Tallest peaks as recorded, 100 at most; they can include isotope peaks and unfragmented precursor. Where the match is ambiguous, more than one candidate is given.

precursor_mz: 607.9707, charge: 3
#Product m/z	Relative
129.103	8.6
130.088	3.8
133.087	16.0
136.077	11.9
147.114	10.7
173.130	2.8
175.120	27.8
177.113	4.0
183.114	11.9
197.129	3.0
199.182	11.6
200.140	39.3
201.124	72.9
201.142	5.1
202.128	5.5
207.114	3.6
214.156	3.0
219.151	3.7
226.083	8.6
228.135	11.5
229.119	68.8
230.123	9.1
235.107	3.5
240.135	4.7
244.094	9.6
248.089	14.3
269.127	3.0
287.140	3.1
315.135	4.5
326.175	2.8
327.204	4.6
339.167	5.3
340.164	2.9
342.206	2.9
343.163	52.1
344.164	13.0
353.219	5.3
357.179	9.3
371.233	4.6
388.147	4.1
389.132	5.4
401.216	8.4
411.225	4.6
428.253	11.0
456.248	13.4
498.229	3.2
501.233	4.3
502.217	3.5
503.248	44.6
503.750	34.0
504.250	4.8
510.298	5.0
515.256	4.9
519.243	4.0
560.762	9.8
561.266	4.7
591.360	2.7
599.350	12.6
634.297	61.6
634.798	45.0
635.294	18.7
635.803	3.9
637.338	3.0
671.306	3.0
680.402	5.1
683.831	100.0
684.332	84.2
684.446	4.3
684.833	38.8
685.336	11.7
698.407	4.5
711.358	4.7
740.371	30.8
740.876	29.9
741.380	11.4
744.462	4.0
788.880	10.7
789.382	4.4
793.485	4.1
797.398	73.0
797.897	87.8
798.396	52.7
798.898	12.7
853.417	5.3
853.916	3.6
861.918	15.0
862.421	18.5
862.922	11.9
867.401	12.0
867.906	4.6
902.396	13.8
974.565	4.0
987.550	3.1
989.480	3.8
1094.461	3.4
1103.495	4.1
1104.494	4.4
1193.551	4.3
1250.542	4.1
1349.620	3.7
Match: VENIVFDYNGRNPER
Match probability: 0.99
Molecular formula: C79H120N24O26
Theoretical neutral mass: 1820.8806 Da
Matched intensity: 82%
Bonds covered: 10 of 14
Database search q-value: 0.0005
Explained peaks: Y immonium 136.077, y(1) 175.120, int NI-28 200.140, a(2) 201.124, int NI-28 iso1 201.142, a(2) iso1 202.128, int EN-18 226.083, int NI 228.135, b(2) 229.119, b(2) iso1 230.123, int EN 244.094, y(2)-17 287.140, int NIV 327.204, int ENI-18 339.167, b(3) 343.163, b(3) iso1 344.164, int ENI 357.179, y(3) 401.216, a(4) 428.253, b(4) 456.248, y(4)-17 498.229, y(8)^2+ 503.248, y(8)^2+ iso1 503.750, y(8)^2+ iso2 504.250, y(4) 515.256, y(9)^2+ 560.762, y(9)^2+ iso1 561.266, y(10)^2+ 634.297, y(10)^2+ iso1 634.798, y(10)^2+ iso2 635.294, y(11)^2+ 683.831, y(11)^2+ iso1 684.332, y(11)^2+ iso2 684.833, y(11)^2+ iso3 685.336, y(12)^2+ 740.371, y(12)^2+ iso1 740.876, y(12)^2+ iso2 741.380, y(13)-17^2+ 788.880, y(13)-17^2+ iso1 789.382, y(13)^2+ 797.398, y(13)^2+ iso1 797.897, y(13)^2+ iso2 798.396, y(13)^2+ iso3 798.898, y(14)^2+ 861.918, y(14)^2+ iso1 862.421, y(14)^2+ iso2 862.922, y(9)-17 1103.495, y(9)-17 iso1 1104.494, y(11)-17 1349.620

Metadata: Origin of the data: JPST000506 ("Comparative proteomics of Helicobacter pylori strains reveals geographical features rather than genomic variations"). Recorded for this sample: organism: Helicobacter pylori. Proteolytic enzyme: trypsin.